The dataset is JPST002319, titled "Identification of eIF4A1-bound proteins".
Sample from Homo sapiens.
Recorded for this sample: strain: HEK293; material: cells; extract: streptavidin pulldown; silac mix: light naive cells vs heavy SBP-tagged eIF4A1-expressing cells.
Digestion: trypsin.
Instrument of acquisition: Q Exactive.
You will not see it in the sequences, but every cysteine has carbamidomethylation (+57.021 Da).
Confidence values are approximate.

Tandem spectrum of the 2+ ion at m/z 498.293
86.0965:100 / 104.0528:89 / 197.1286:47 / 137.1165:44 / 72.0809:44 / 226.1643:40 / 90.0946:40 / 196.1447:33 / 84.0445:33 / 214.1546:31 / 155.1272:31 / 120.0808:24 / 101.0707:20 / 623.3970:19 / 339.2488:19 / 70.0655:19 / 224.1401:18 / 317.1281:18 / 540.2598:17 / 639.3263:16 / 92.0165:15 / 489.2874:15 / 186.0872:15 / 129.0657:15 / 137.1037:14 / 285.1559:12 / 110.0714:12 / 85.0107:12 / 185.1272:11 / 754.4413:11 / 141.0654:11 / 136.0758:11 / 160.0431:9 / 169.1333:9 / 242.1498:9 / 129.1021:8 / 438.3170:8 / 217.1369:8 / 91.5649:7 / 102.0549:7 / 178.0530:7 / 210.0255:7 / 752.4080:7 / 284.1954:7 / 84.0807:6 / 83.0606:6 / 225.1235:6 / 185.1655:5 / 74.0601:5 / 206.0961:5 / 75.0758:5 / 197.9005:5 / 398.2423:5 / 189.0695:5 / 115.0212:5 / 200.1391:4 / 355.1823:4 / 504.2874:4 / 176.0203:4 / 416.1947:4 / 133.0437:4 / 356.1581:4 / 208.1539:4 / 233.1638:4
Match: QLMGQVLAK(+8.01)
Chance of being right: 0.99
Other contenders: none
Mods: a heavy SILAC label on K9
Chemical formula: C37[13C]6H78N10[15N]2O12S
Cleavages seen: 6 of 8
Protein match: Myb-binding protein 1A (MYBBP1A, Q9BQG0)
Measured neutral mass: 994.571 Da
Ion assignments:
ion	m/z
imm V	72.0809
imm Q-NH3	84.0445
imm L/I	86.0965
a_1	101.0707
imm M	104.0528
y_1-H2O	137.1165
y_1	155.1272
int(LA)	185.1272
int(GQ)	186.0872
int(MG)	189.0695
y_2-H2O	208.1539
a_2	214.1546
b_2-H2O	224.1401
b_2-NH3	225.1235
y_2	226.1643
b_2	242.1498
int(VLA)	284.1954
int(GQV)	285.1559
int(MGQ)	317.1281
y_3	339.2488
b_3-H2O	355.1823
int(GQVL)	398.2423
int(MGQV)	416.1947
y_4	438.3170
prec-H2O++	489.2874
b_5-H2O	540.2598
y_6	623.3970
b_6-H2O	639.3263
b_7-H2O	752.4080
y_7	754.4413